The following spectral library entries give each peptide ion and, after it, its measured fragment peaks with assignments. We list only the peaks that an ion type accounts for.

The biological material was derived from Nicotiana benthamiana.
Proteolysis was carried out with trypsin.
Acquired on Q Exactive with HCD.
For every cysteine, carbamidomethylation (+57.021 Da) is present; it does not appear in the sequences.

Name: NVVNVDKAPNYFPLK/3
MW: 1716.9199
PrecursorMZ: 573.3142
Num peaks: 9
186.123 100 a2
214.118 59 b2
313.186 12 b3
357.249 39 y3
703.380 15 y12^2
752.912 22 y13^2
878.478 49 y7
949.514 26 y8
1192.635 16 y10
Estimated confidence: firm, 98%

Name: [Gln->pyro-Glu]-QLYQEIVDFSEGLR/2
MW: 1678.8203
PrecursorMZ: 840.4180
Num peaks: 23
171.112 5 int(GL)
175.118 24 y1
197.128 7 a2
240.097 7 int(QE-H2O)
258.109 38 int(QE)
292.129 34 int(YQ)
345.225 16 y3
360.193 6 a3
371.193 7 int(QEI)
388.188 23 b3
405.214 15 int(LYQ)
421.174 23 int(YQE)
516.245 24 b4
561.301 28 y5
617.294 6 a5
645.286 52 b5
708.367 47 y6
758.377 12 b6
823.391 84 y7
922.461 100 y8
1035.549 51 y9
1164.589 39 y10
1292.642 8 y11
Estimated confidence: firm, 99%

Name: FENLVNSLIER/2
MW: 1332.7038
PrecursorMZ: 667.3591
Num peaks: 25
173.128 5 int(SL-CO)
175.119 19 y1
183.112 6 int(SL-H2O)
200.139 17 int(NL-CO)
201.123 8 int(SL)
228.134 12 int(NL)
244.092 9 int(EN)
249.123 38 a2
277.118 42 b2
304.161 8 y2
327.202 6 int(NLV)
357.175 6 int(ENL)
391.160 53 b3
417.245 8 y3
476.249 13 a4
504.245 10 b4
530.328 7 y4
617.361 22 y5
714.375 7 y6-NH3
731.403 100 y6
813.442 6 y7-NH3
830.471 98 y7
943.554 25 y8
1040.574 8 y9-NH3
1057.600 68 y9
Estimated confidence: firm, 99%

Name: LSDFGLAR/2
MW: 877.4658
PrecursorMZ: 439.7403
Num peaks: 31
158.092 3 y1-NH3
171.113 1 int(GL)
173.128 28 a2
175.070 2 int(SD-CO)
175.119 16 y1
183.112 4 b2-H2O
201.123 21 b2
203.065 2 int(SD)
229.130 5 y2-NH3
235.106 7 int(DF-CO)
242.149 1 int(GLA)
246.155 5 y2
263.102 2 int(DF)
282.167 1 y5^2
298.139 9 b3-H2O
316.150 7 b3
320.123 4 int(DFG)
342.212 2 y3-NH3
359.240 6 y3
389.219 1 int(FGLA)
399.233 2 y4-NH3
407.153 3 int(SDFG)
416.261 40 y4
433.207 2 int(DFGL)
520.240 1 b5
546.304 3 y5-NH3
563.329 76 y5
661.332 3 y6-NH3
678.355 76 y6
747.376 11 y7-H2O
765.388 100 y7
Estimated confidence: good, 85%
Alternatives: ISDFGLAR | speculative, 10%

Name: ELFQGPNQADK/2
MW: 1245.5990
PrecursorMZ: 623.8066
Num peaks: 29
186.089 3 int(QG)
215.139 48 a2
225.123 8 b2-H2O
233.166 3 int(LF-CO)
243.133 27 b2
261.159 2 int(LF)
262.139 7 y2
276.134 22 int(FQ)
333.181 7 y3
340.162 2 int(PNQ)
372.191 8 b3-H2O
389.218 5 int(LFQ)
390.205 4 b3
397.179 5 int(QGPN)
420.204 6 y8-H2O^2
444.212 4 y4-NH3
461.236 6 y4
494.232 3 y9-NH3^2
557.276 4 b5-H2O
575.278 5 b5
655.310 2 b6-NH3
672.331 26 b6
711.342 3 y7-H2O
712.327 8 y7-NH3
729.352 100 y7
839.403 8 y8-H2O
840.385 38 y8-NH3
857.411 14 y8
1004.479 27 y9
Estimated confidence: firm, 99%